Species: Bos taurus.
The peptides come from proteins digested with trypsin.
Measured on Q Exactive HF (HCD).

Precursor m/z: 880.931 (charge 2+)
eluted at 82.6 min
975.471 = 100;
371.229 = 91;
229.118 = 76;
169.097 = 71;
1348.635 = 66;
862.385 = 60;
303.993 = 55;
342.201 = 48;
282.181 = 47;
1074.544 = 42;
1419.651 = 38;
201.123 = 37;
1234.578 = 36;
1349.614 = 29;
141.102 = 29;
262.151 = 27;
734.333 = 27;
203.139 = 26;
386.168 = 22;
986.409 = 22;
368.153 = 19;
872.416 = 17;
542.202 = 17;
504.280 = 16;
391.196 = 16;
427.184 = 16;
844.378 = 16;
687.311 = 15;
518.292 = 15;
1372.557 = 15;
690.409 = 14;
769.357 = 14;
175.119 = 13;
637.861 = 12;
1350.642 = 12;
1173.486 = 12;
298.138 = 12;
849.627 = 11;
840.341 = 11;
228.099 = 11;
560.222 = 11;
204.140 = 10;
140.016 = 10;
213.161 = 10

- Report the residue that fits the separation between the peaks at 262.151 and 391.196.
  The difference is 129.045, which corresponds to glutamate (E), residue mass 129.043.

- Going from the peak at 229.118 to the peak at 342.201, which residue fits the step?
  For a gap of 113.083, the match is leucine or isoleucine (L/I), with residue mass 113.084.

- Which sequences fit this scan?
  DLLANC[+57.0215]VIQDDLESR [0.99]

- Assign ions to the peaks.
  175.119 y1, 201.123 a2, 213.161 int VI, 229.118 b2, 262.151 y2, 342.201 b3, 391.196 y3, 504.280 y4, 687.311 b6, 734.333 y6, 769.357 b7-NH3, 844.378 y7-H2O, 862.385 y7, 872.416 p-NH3^2, 975.471 y8, 1074.544 y9, 1234.578 y10, 1348.635 y11, 1419.651 y12

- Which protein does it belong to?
  Acyl-coenzyme A thioesterase 11 (ACOT11, A0A3Q1M171), residues 220 to 234.